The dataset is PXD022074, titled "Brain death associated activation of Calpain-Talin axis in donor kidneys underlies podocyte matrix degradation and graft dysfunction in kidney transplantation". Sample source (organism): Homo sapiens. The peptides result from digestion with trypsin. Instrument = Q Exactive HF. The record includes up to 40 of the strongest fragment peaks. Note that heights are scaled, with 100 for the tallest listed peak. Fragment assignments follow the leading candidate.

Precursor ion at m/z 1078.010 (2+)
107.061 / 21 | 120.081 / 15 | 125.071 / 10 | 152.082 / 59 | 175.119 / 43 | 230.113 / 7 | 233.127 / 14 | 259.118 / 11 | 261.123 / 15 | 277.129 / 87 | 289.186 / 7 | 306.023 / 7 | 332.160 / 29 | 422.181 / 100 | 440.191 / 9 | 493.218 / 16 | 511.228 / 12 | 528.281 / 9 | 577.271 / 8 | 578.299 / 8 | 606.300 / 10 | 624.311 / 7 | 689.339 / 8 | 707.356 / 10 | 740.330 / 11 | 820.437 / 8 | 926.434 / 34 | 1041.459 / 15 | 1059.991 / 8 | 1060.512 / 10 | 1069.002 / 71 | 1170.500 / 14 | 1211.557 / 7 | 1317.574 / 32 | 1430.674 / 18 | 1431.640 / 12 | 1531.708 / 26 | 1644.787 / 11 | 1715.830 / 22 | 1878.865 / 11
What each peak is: y_1 +R (175.119), y_4 +WTD (577.271), y_5 +Y (740.330), y_7 +SV (926.434), y_8 +D (1041.459), y_9 +E (1170.500), y_10 +F (1317.574), y_12 +TL (1531.708), y_13 +L (1644.787), y_14 +A (1715.830), b_2 +[Acetyl]-HP (277.129), b_3 +Y (440.191), b_4 +A (511.228), b_5 +L (624.311), b_2-18 (259.118), b_3-18 (422.181), b_4-18 (493.218), b_5-18 (606.300), b_6-18 (707.356), b_7-18 (820.437), b_10-18 (1211.557), a_1 (152.082), p-18^2 (1069.002), int(PY-28) (233.127), int(PY) (261.123), int(PYA) (332.160), F immonium (120.081)
Possible identities: {"[Acetyl]-HPYALTLFEDSVYWTDR": "80%"}